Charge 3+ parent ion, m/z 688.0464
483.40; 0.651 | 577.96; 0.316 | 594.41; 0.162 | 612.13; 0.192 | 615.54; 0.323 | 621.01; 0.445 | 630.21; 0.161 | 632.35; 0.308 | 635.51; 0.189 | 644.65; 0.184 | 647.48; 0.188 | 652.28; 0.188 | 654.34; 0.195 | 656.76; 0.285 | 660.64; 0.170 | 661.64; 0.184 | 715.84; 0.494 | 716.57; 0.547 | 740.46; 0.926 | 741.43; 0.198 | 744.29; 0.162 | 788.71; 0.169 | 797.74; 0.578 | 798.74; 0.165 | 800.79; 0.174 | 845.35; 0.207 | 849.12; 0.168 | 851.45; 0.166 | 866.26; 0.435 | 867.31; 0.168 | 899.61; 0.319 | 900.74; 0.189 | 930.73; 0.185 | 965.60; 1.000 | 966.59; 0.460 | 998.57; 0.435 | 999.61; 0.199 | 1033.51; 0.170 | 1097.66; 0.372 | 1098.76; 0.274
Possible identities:
* AFLHYPGLVVPQPQRPDK 0.90
Bond coverage: 8 of 17; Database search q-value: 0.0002; Protein's organism: Homo sapiens; Neutral mass: 2061.117 Da
What each peak is:
| m/z | ion |
|---|---|
| 965.60 | y8 |
| 740.46 | y6 |
| 483.40 | y8^2 |
| 797.74 | y14^2 |
| 715.84 | y13^2 |
| 966.59 | y8+i |
| 866.26 | y15^2 |
| 998.57 | b9 |
| 1097.66 | b10 |
| 615.54 | y16^3 |
| 899.61 | b8 |
| 577.96 | y15^3 |
| 632.35 | b5 |
| 1098.76 | b10+i |
| 999.61 | b9+i |
| 741.43 | y6+i |
| 900.74 | b8+i |
| 851.45 | y7-NH3 |

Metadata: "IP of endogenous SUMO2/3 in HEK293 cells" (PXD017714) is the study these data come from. The sample was prepared from Homo sapiens. The study identifies endogenously SUMO2/3-modified proteins in HEK293 cells with tetracycline-induced BirA*-glucocorticoid receptor expression. Cells were treated with dexamethasone or ethanol vehicle, combined with heat shock (43 °C) or normal temperature (37 °C), in two biological replicates, and a normal IgG immunoprecipitation served as control. Proteins were digested with trypsin. Acquired on LTQ Orbitrap Elite with CID. Low-resolution MS/MS; allow 0.5 m/z on fragment masses.